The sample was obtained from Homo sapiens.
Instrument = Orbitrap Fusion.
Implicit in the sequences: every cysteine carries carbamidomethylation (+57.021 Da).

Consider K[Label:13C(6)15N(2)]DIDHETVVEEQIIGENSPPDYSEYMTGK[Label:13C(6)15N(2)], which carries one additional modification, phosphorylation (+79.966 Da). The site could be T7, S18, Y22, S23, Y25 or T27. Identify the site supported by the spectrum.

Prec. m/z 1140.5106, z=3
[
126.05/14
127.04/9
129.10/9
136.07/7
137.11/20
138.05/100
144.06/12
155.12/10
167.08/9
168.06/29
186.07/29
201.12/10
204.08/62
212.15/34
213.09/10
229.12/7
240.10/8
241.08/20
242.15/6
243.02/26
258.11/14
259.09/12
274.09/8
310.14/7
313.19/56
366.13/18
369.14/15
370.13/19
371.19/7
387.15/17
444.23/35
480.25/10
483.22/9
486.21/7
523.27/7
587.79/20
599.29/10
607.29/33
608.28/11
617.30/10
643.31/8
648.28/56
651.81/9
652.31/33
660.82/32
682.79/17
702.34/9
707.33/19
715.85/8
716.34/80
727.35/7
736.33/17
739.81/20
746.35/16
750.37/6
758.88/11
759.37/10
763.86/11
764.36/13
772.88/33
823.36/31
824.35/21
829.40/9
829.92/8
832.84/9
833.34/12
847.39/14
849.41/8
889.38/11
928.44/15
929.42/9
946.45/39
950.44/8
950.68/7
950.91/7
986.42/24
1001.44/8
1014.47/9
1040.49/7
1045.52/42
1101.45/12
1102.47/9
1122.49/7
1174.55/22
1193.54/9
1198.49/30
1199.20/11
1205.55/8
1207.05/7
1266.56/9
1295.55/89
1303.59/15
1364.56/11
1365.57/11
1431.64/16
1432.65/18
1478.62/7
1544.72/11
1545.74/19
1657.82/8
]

The residue carrying it is S18: K[Label:13C(6)15N(2)]DIDHETVVEEQIIGENS[Phospho]PPDYSEYMTGK[Label:13C(6)15N(2)]. The observation of y11^2 at 648.28, y10 at 1198.49 and y11 at 1295.55 is consistent with S18 and inconsistent with Y22. Placement on S18 fits y11^2 at 648.28, y7 at 823.36 and y11 at 1295.55; placement on S23 does not. The evidence from y5 at 607.29, y11^2 at 648.28 and y11 at 1295.55 fits S18 and not Y25.

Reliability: 0.99
What each peak is: 136.07 Imm-Y, 137.11 y1-H2O, 155.12 y1, 201.12 internal-TV, 212.15 y2, 213.09 internal-PD, 229.12 internal-DI, 240.10 internal-EQ-H2O, 241.08 internal-EE-H2O, 242.15 internal-QI, 258.11 internal-EQ, 259.09 internal-EE, 310.14 internal-PPD, 313.19 y3, 369.14 internal-EEQ-H2O, 371.19 internal-EQI, 387.15 internal-EEQ, 444.23 y4, 480.25 b4, 486.21 internal-VEEQ, 523.27 b9^2, 587.79 b10^2, 599.29 b5-H2O, 607.29 y5, 608.28 y5+i, 617.30 b5, 643.31 b11-H2O^2, 648.28 y11^2, 652.31 b11^2, 682.79 y12-H3PO4^2, 707.33 b12-H2O^2, 716.34 b12^2, 736.33 y6, 739.81 y13-H3PO4^2, 746.35 b6, 763.86 b13-H2O^2, 764.36 b13-NH3^2, 772.88 b13^2, 823.36 y7, 829.40 b7-H2O, 832.84 y15-H3PO4^2, 833.34 y15-H3PO4^2+i, 847.39 b7, 849.41 b15-NH3^2, 889.38 y16-H3PO4^2, 928.44 b8-H2O, 929.42 b8-NH3, 946.45 b8, 986.42 y8, 1045.52 b9, 1101.45 y9, 1102.47 b19-H2O^2, 1174.55 b10, 1198.49 y10, 1295.55 y11, 1303.59 b11, 1364.56 y12-H3PO4, 1365.57 y12-H3PO4+i, 1431.64 b12, 1432.65 b12+i, 1478.62 y13-H3PO4, 1544.72 b13, 1545.74 b13+i, 1657.82 b14